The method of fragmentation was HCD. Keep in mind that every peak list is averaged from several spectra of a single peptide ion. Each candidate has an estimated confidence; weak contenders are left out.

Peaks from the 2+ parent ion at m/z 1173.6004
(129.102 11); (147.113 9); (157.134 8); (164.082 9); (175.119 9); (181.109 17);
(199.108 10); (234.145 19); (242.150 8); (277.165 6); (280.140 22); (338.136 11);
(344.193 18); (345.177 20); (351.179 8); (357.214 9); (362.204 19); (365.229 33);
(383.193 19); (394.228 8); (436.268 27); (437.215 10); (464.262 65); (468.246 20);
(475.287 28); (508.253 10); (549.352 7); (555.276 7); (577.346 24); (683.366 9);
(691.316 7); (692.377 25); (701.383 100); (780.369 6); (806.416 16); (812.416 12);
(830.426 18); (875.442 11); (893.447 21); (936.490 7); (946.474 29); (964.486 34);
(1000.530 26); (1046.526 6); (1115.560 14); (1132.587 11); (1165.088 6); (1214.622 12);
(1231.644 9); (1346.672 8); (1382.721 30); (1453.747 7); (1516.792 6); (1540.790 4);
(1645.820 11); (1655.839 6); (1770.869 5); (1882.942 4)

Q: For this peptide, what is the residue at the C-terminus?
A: K, lysine.

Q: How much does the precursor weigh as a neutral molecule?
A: (m/z − 1.00728) × 2 = 2345.186 Da.

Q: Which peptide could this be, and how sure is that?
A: {"AIAHALDNSAPAVDGIEPELQSK": "99%"}

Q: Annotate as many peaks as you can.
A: y1 147.113; y2 234.145; y3 362.204; y4 475.287; y6 701.383; y7 830.426; y9 1000.530; y10 1115.560; y11 1214.622; y13 1382.721; y14 1453.747; y15 1540.790; y18 1882.942; b5 464.262; b6 577.346; b7 692.377; b8 806.416; b9 893.447; b10 964.486; b13 1231.644; b14 1346.672; b17 1645.820; y1-H2O 129.102; y3-H2O 344.193; y3-NH3 345.177; y6-H2O 683.366; y7-H2O 812.416; b9-H2O 875.442; b10-H2O 946.474; a2 157.134; a5 436.268; a6 549.352; a10 936.490; precursor-NH3(2+) 1165.088; internal LQ 242.150; internal AHA 280.140; internal PAVD 383.193; internal HALD 437.215; internal PELQ 468.246; internal PELQS 555.276

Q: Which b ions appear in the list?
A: b5, b6, b7, b8, b9, b10, b13, b14 and b17.

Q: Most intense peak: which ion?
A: It is y6 at m/z 701.383: the last 6 residues (PELQSK), charge 1+.

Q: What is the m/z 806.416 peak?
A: What appears at m/z 806.416 is b8, namely the first 8 residues (AIAHALDN), charge 1+.

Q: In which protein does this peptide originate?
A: NADH-quinone oxidoreductase subunit G (nuoG, P33602), residues 460 to 482.